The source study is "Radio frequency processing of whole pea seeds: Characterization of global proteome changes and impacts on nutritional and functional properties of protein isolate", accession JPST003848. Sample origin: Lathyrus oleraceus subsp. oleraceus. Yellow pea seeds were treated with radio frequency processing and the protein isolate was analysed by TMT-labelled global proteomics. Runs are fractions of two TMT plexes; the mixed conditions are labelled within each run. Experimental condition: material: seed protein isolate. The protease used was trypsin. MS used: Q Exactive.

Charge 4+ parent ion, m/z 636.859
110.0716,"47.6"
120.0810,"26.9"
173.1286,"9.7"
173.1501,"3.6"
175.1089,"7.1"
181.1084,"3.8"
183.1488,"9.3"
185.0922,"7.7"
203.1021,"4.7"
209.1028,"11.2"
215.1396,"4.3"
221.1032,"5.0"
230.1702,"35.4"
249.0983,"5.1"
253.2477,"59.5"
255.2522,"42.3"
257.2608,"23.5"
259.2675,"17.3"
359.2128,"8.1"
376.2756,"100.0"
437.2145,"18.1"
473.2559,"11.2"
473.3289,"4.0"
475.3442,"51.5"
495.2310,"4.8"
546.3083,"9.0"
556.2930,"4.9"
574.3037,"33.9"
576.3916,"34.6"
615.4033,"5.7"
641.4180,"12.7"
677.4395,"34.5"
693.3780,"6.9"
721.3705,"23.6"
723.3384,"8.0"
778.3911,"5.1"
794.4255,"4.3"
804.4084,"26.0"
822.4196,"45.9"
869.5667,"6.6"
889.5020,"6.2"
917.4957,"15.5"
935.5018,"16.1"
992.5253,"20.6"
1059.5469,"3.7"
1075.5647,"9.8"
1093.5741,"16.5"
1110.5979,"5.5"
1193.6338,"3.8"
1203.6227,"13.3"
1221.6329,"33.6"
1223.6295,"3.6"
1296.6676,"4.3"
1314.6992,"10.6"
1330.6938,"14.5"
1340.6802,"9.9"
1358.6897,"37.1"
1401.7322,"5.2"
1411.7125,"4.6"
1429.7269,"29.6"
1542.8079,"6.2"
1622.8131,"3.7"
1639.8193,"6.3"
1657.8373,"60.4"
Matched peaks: 376.2756 -> y1 | 475.3442 -> y2 | 576.3916 -> y3 | 677.4395 -> y4 | 359.2128 -> b1 | 473.2559 -> b2 | 574.3037 -> b3 | 721.3705 -> b4 | 822.4196 -> b5 | 935.5018 -> b6 | 992.5253 -> b7 | 1093.5741 -> b8 | 1221.6329 -> b9 | 1358.6897 -> b10 | 1429.7269 -> b11 | 1542.8079 -> b12 | 1657.8373 -> b13 | 869.5667 -> y6-H2O | 556.2930 -> b3-H2O | 804.4084 -> b5-H2O | 917.4957 -> b6-H2O | 1075.5647 -> b8-H2O | 1203.6227 -> b9-H2O | 1340.6802 -> b10-H2O | 1411.7125 -> b11-H2O | 1639.8193 -> b13-H2O | 546.3083 -> a3 | 693.3780 -> a4 | 794.4255 -> a5 | 1193.6338 -> a9 | 1330.6938 -> a10 | 1401.7322 -> a11 | 175.1089 -> TT-CO internal | 181.1084 -> HA-CO internal | 185.0922 -> TT-H2O internal | 203.1021 -> TT internal | 209.1028 -> HA internal | 215.1396 -> TL internal | 437.2145 -> HALD internal | 110.0716 -> H immonium | 120.0810 -> F immonium | 230.1702 -> tag ion
Call: [TMT6plex]-ENTFTLGTQHALDPLTTVK[TMT6plex]
Chance of being right: 99%
Other contenders: none
Modifications: a TMT 6/10/11-plex tag on the N-terminus and a TMT 6/10/11-plex tag on K19
Formula: C108[13C]8H188N26[15N]2O35
Matched intensity: 77%
Cleavages seen: 17 of 18
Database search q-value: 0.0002
Organism: Pisum sativum
Measured neutral mass: 2543.407 Da
Order taken from the database: P14-L15